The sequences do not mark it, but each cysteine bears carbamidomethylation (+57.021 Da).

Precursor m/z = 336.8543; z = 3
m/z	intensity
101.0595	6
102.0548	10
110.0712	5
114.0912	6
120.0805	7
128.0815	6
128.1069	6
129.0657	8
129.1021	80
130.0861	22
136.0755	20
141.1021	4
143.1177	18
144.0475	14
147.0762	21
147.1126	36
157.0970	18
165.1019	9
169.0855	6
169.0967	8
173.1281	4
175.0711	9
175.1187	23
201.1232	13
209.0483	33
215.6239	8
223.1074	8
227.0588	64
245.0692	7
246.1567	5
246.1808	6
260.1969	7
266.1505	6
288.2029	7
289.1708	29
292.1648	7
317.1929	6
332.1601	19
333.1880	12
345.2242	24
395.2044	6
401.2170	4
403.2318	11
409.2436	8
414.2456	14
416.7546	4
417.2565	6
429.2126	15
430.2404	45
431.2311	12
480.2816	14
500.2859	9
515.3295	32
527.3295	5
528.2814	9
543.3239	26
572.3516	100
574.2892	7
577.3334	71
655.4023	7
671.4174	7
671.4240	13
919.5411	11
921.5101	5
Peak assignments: 175.1187 [y1 +R]; 246.1567 [y2 +A]; 333.1880 [y3 +S]; 430.2404 [y4 +P]; 215.6239 [y4^2+]; 543.3239 [y5 +L]; 671.4174 [y6 +K]; 921.5101 [y8 +SY]; 175.0711 [b2 +SS]; 147.0762 [a2]; 136.0755 [Imm-Y]
What it could be: {"SSYKLPSAR": "firm"}
Mods: none; Molecular formula: C44H73N13O14; Monoisotopic mass: 1007.5400 Da; Precursor error: +1.1 ppm; Share of listed intensity explained: 17%; Backbone bonds with an ion: 8 of 8; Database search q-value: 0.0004; Order not shown by the fragments: none

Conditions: The sample was sourced from Nicotiana benthamiana. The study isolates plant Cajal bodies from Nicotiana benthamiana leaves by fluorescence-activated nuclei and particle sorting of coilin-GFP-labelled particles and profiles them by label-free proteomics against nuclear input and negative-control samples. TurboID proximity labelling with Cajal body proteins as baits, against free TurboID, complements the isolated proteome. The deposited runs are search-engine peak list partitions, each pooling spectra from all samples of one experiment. Sample details: material: leaf nuclear fractions and isolated Cajal bodies; extract: fluorescence-activated sorted nuclei and particles, crosslink reversed; method: label-free, Orbitrap Exploris 480, top20 HCD; pooled peak list. The enzyme used for digestion was trypsin. Processing: isotope clusters collapsed and converted to charge 1; other peaks left as measured.